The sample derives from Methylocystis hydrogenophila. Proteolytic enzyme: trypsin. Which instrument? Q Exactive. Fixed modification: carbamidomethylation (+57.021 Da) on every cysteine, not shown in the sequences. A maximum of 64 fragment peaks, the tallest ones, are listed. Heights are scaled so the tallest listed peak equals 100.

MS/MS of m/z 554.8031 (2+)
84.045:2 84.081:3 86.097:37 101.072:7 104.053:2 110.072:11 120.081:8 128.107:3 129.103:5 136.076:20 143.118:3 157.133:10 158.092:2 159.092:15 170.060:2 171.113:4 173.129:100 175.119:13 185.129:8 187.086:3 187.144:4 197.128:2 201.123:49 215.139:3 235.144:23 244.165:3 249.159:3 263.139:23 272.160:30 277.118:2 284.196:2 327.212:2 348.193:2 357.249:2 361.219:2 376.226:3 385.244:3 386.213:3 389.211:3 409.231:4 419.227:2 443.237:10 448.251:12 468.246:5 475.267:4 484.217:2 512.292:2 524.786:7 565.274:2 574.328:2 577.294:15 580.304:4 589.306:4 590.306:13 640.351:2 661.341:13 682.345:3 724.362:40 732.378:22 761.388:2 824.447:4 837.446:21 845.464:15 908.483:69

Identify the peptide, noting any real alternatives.
  TVALFESSVR (high)

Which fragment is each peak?
imm(E-H2O)	84.045
imm(L/I)	86.097
imm(F)	120.081
int VA-CO	143.118
int AL-CO	157.133
y1-NH3+	158.092
int VA	171.113
a2+	173.129
y1+	175.119
int AL	185.129
b2+	201.123
a3+	244.165
b3+	272.160
int FE	277.118
int VAL	284.196
a4+	357.249
y3+	361.219
b4+	385.244
y7++	419.227
y4+	448.251
y5+	577.294
y6+	724.362
y7+	837.446
y8+	908.483

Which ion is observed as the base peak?
m/z 173.129 is due to a2+, that is, the first 2 residues (TV), charge 1+, minus CO.

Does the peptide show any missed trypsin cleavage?
The peptide contains none.